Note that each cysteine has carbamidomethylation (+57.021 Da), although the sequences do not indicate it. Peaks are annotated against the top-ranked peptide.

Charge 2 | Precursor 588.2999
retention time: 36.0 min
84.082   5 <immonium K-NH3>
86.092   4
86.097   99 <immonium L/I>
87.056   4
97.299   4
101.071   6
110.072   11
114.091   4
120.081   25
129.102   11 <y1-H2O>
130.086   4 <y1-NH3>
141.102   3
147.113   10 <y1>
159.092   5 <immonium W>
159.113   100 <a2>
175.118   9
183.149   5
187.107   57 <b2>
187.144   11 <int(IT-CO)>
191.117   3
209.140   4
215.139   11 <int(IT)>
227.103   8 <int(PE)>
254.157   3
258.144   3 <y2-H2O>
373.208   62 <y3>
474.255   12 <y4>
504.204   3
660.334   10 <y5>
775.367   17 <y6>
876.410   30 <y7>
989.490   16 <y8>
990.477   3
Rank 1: SVITDWTPEK
P(correct): 99%
Modified residues: none; Error: -1.5 ppm; Matched intensity: 84%; Bonds covered: 7 of 9; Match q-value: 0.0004; Protein match: JmjC domain-containing protein (CCNA_02359, A0A0H3CBW1); Protein positions: 39-48; Species: Caulobacter vibrioides; Specificity: one end was not made by the enzyme; Order taken from the database: S1-V2, P8-E9

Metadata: The origin of the sample is Caulobacter vibrioides. Experimental condition: strain: NA1000 derivative; material: cells; extract: anti-FLAG co-immunoprecipitation after formaldehyde crosslinking. Proteins were subjected to digestion with trypsin. Acquired on Q Exactive Plus with HCD.